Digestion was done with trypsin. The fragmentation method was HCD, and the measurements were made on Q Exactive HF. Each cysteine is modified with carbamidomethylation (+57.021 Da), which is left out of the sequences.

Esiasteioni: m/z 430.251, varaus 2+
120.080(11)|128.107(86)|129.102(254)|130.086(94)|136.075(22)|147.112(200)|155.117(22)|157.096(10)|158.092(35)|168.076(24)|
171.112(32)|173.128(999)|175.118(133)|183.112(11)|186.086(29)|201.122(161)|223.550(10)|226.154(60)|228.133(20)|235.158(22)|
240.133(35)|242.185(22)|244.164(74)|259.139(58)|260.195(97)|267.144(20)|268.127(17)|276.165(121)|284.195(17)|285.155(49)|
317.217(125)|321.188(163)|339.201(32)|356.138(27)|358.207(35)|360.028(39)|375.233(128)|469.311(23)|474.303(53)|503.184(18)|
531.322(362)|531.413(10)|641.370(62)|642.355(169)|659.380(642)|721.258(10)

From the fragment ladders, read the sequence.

The precursor is at m/z 430.251, its charge is 2+, and its neutral mass is 858.487 Da.

y ions: C-terminus first, starting mass water plus a proton (19.018):
y1 175.118: +156.100 = R
y2 276.165: +101.047 = T
y3 375.233: +99.068 = V
y4 474.303: +99.070 = V
y5 531.322: +57.019 = G
y6 659.380: +128.058 = Q
From: last y ion; to: whole peptide (MH+); difference: 200.11 = a gap that could be L/I + S, or T + V

Combined: (200.11 Da)QGVVTR. These steps give only the mass of each gap.

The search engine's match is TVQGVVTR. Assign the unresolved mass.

200.11 = TV (calculated 200.116)
The whole peptide comes to 858.492 Da, against 858.487 measured.

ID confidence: high
Peak assignments: int. GV-CO at 129.10; int. GV at 157.10; y1-NH3 at 158.09; a2 at 173.13; y1 at 175.12; b2-H2O at 183.11; int. QG at 186.09; b2 at 201.12; int. VQ at 228.13; y2-NH3 at 259.14; y2 at 276.17; int. VQG at 285.16; y6-H2O 2+ at 321.19; y3-NH3 at 358.21; y3 at 375.23; y4 at 474.30; y5 at 531.32; y6-H2O at 641.37; y6-NH3 at 642.36; y6 at 659.38